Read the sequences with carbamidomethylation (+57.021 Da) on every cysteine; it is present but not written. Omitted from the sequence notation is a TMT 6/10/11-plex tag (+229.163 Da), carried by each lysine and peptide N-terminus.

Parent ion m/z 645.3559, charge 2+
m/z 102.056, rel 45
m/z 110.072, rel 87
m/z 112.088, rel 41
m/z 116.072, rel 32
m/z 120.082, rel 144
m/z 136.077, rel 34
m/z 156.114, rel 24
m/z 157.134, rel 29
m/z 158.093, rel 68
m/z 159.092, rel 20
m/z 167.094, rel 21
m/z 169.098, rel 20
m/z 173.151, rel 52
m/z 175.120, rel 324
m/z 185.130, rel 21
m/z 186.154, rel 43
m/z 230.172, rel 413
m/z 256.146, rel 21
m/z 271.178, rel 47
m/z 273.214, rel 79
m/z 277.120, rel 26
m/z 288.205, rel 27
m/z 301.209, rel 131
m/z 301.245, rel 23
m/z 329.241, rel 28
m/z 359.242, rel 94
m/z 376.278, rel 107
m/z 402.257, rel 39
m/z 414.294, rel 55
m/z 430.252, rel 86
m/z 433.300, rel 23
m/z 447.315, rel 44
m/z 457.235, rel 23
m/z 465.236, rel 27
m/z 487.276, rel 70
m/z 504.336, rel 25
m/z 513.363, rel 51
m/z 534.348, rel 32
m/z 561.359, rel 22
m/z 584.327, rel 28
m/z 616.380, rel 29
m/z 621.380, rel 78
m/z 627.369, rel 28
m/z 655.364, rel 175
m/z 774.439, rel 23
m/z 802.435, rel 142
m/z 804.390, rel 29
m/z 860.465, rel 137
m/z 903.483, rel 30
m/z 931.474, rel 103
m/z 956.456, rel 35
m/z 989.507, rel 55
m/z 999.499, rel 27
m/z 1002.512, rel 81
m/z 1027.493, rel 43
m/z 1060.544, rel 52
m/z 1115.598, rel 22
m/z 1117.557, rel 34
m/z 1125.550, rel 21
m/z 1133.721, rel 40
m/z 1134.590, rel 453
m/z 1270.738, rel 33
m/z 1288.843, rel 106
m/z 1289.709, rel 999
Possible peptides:
  AEGPAFEALR (0.99)
Molecular formula: C55[13C]4H93N14[15N]O17; Theoretical neutral mass: 1288.6978 Da; Bonds covered: 9 of 9; Measured neutral mass: 1288.697 Da; Order taken from the database: none
Assigned peaks: prec+ = 1289.709, tag ion = 230.172, y1+ = 175.120, b5+ = 655.364, immonium F = 120.082, b6+ = 802.435, y8+ = 860.465, b1+ = 301.209, b7+ = 931.474, y3+ = 359.242, b2+ = 430.252, b8+ = 1002.512, a1+ = 273.214, b3+ = 487.276, y1-NH3+ = 158.093, y9+ = 989.507, y2-NH3+ = 271.178, immonium E = 102.056, immonium R-NH3 = 112.088, a2+ = 402.257, a7+ = 903.483, a5+ = 627.369, b4+ = 584.327, y2+ = 288.205, a6+ = 774.439, b9+ = 1115.598

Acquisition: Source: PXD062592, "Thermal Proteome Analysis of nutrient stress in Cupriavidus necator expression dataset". Source species: Cupriavidus necator H16. Recorded for this sample: strain: H16; material: cells. Protease: trypsin. For these measurements the instrument was Q Exactive. Fragment peaks have been charge-reduced to 1+ wherever their charge could be determined.